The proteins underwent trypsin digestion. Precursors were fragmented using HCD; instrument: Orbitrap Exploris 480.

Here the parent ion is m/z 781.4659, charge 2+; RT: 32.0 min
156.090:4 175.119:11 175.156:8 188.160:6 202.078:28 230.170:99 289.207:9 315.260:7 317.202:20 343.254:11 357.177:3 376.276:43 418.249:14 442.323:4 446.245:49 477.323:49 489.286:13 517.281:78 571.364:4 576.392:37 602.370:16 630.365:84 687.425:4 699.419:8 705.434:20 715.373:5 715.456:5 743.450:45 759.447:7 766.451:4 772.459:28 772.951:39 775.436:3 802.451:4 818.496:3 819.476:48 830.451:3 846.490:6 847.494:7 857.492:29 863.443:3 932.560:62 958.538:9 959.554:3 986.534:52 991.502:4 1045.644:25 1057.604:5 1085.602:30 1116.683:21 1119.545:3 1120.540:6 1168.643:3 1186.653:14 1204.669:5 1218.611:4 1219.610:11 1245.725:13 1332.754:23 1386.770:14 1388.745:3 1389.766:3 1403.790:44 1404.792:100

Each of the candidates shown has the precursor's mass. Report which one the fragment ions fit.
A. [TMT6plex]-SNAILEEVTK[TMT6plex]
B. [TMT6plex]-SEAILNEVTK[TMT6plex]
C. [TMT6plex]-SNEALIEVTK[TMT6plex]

The answer is B.

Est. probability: 0.99
Peak labels: 376.276 = y_1+ +K[TMT6plex], 477.323 = y_2+ +T, 576.392 = y_3+ +V, 705.434 = y_4+ +E, 819.476 = y_5+ +N, 932.560 = y_6+ +L, 1045.644 = y_7+ +I, 1116.683 = y_8+ +A, 1245.725 = y_9+ +E, 317.202 = b_1+ +[TMT6plex]-S, 446.245 = b_2+ +E, 517.281 = b_3+ +A, 630.365 = b_4+ +I, 743.450 = b_5+ +L, 857.492 = b_6+ +N, 986.534 = b_7+ +E, 1085.602 = b_8+ +V, 1186.653 = b_9+ +T, 687.425 = y_4-H2O+, 802.451 = y_5-NH3+, 1168.643 = b_9-H2O+, 289.207 = a_1+, 418.249 = a_2+, 489.286 = a_3+, 602.370 = a_4+, 715.456 = a_5+, 958.538 = a_7+, 1057.604 = a_8+, 772.459 = prec-H2O++, 772.951 = prec-NH3++, 357.177 = LNE internal, 230.170 = whole tag
Probable co-eluting peptide: [TMT6plex]-LVEQFPNSIER (2+, m/z 780.93): 175.119 = y_1+, 442.323 = b_2+, 571.364 = b_3+, 699.419 = b_4+, 715.373 = y_6+, 846.490 = b_5+, 1119.545 = y_9+, 1218.611 = y_10+